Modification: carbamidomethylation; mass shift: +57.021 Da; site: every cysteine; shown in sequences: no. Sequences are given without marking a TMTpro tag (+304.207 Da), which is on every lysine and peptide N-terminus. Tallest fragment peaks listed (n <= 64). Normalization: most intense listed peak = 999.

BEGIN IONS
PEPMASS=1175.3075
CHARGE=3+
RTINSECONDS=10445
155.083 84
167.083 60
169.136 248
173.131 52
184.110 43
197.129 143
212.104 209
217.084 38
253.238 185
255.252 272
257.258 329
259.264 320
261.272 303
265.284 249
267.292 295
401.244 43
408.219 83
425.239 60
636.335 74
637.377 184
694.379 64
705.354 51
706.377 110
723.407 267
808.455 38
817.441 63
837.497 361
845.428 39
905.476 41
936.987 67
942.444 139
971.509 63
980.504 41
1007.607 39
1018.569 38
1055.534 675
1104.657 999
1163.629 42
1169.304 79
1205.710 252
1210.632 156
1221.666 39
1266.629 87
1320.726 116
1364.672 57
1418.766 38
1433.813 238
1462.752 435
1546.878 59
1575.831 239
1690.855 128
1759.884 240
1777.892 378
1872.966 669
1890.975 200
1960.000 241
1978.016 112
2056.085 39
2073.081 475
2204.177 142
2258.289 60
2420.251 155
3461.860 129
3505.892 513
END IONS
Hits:
- FMCAQLPNPVLDSISIIDTPGILSGEK (0.99)
Elemental formula: C145[13C]14H261N33[15N]4O47S2
Precursor error: +1.2 ppm
Backbone bonds with an ion: 16 of 26
From protein: EH domain-containing protein 1 (Ehd1, A0A3L7HW61)
Protein positions: 136-162
Species: Cricetulus griseus
Residues whose order the peaks leave open: F1-Q5, P7-N8, P9-V10, G21-I22, L23-S24, G25-K27
Annotation:
155.083: int. PG
197.129: int. PV
212.104: int. PN
425.239: int. PVLD
636.335: int. PNPVLD
637.377: y3
808.455: y13-H2O²⁺
837.497: y5
942.444: b5
1007.607: y7
1055.534: b6
1104.657: y8
1169.304: precursor-H2O³⁺
1205.710: y9
1266.629: b8
1320.726: y10
1433.813: y11
1462.752: b10
1546.878: y12
1575.831: b11
1690.855: b12
1759.884: b13-H2O
1777.892: b13
1872.966: b14-H2O
1890.975: b14
1960.000: b15-H2O
1978.016: b15
2073.081: b16-H2O
2204.177: b17
2258.289: y19
2420.251: b19

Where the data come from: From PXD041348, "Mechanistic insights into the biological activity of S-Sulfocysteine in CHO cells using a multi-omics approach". Sample origin: Cricetulus griseus. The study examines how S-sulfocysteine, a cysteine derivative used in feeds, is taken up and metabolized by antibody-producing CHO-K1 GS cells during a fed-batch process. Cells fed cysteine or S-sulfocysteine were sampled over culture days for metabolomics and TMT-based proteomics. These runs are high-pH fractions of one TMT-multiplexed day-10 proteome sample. Recorded for this sample: run type: fraction series; strain: CHO-K1 GS; material: cells; extract: tryptic peptides, high pH reversed-phase fraction; fraction: fraction 4. Proteolysis: trypsin. Tandem mass spectra were obtained on timsTOF Pro.